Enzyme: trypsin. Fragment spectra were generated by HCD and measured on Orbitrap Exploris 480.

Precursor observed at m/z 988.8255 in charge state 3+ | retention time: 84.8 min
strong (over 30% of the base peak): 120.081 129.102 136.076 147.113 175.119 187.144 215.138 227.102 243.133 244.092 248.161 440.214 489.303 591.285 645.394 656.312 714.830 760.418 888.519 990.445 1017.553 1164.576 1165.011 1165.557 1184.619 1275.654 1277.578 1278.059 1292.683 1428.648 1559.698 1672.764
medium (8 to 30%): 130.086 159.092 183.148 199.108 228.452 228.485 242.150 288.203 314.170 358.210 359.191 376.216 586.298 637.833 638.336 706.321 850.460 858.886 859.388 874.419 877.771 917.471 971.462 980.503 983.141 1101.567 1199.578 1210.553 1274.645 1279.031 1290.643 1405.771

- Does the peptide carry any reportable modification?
  No modifications to list.

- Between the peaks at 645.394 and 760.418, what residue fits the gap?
  The gap equals 115.024 and corresponds to aspartate (D), which has a residue mass of 115.027.

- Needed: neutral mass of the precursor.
  2963.455 Da [(m/z − 1.00728) × 3].

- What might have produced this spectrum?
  {"FADTRPWDPLNDMIQFEKDGVIQTK": "very strong"}

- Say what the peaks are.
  [(120.081, "imm(F)"), (129.102, "y1-H2O"), (130.086, "y1-NH3"), (147.113, "y1"), (159.092, "imm(W)"), (242.150, "IQ internal"), (248.161, "y2"), (358.210, "y3-H2O"), (359.191, "y3-NH3"), (376.216, "y3"), (440.214, "DPLN internal"), (489.303, "y4"), (591.285, "b5"), (637.833, "y11-H2O^2+"), (638.336, "y11-NH3^2+"), (645.394, "y6"), (706.321, "b12-NH3^2+"), (714.830, "b12^2+"), (760.418, "y7"), (874.419, "b7"), (888.519, "y8"), (983.141, "p-NH3^3+"), (1017.553, "y9"), (1199.578, "b10"), (1275.654, "y11-NH3"), (1292.683, "y11"), (1405.771, "y12"), (1428.648, "b12"), (1559.698, "b13"), (1672.764, "b14")]

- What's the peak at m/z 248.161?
  m/z 248.161 is due to y2, that is, the last 2 residues (TK), charge 1+.